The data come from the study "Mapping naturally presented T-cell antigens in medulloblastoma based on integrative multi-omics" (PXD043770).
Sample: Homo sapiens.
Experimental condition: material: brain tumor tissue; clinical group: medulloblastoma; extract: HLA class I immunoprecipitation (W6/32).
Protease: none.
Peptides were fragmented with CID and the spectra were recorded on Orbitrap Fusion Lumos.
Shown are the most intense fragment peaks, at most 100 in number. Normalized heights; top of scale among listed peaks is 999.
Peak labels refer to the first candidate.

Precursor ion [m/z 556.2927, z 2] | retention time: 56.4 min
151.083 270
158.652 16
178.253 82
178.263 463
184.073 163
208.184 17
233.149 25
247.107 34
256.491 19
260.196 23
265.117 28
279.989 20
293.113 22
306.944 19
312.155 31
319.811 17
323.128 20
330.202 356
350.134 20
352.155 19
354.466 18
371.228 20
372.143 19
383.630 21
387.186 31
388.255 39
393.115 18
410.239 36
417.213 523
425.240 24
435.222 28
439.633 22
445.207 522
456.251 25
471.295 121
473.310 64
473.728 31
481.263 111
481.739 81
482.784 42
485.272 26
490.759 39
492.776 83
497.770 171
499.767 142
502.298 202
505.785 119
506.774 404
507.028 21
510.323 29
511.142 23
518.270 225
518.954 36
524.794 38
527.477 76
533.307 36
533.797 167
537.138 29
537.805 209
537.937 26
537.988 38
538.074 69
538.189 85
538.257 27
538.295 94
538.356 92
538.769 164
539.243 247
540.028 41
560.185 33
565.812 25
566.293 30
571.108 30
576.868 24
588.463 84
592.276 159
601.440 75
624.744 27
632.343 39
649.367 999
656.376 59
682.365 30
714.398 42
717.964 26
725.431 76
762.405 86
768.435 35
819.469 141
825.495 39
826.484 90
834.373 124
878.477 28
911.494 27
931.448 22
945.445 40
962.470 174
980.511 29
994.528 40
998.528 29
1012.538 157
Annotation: [(260.196, "y2 +KI"), (388.255, "y3 +Q"), (502.298, "y4 +N"), (649.367, "y5 +F"), (819.469, "y7 +GI"), (410.239, "y7²⁺"), (293.113, "b2 +EY"), (350.134, "b3 +G"), (371.228, "y3-NH3"), (485.272, "y4-NH3"), (632.343, "y5-NH3"), (445.207, "b4-H2O"), (592.276, "b5-H2O"), (834.373, "b7-H2O"), (962.470, "b8-H2O"), (481.739, "b8-H2O²⁺"), (265.117, "a2"), (518.270, "int FNQK")]
Top candidate: EYGIFNQKI
Confidence: 99%
Mods: none
Formula: C52H78N12O15
Matched intensity: 31%
Backbone bonds with an ion: 6 of 8
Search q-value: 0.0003
Taxon: Homo sapiens
Measured neutral mass: 1110.571 Da